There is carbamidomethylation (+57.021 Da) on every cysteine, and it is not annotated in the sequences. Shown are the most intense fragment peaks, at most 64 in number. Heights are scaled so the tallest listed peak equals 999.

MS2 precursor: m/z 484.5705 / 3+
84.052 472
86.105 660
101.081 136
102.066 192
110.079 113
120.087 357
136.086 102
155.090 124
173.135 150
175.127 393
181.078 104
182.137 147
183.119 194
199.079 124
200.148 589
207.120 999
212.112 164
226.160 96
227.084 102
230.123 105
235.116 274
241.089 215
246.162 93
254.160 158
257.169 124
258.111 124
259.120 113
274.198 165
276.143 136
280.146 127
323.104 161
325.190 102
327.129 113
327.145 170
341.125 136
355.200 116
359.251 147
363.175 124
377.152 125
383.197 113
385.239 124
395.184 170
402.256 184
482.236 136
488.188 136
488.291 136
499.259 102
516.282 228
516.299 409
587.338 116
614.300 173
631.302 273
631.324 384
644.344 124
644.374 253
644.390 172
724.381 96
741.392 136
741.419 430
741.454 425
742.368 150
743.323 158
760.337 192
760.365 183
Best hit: SFQESLEDNQVR - 99%
Modified residues: none
Elemental formula: C60H94N18O24
Theoretical neutral mass: 1450.6688 Da
Intensity explained: 29%
Cleavages seen: 8 of 11
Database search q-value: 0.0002
Residues the ladder does not order: S1-F2, E4-L6
What each peak is: y1 +R (175.127), y2 +V (274.198), y3 +Q (402.256), y4 +N (516.282), y5 +D (631.324), y6 +E (760.365), b2 +SF (235.116), b3 +Q (363.175), y2-NH3 (257.169), y3-NH3 (385.239), y4-NH3 (499.259), y5-NH3 (614.300), y6-H2O (742.368), y6-NH3 (743.323), a2 (207.120)

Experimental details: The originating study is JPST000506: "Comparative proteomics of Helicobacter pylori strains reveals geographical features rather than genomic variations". The sample: organism: Helicobacter pylori. Digestion of the proteins employed trypsin.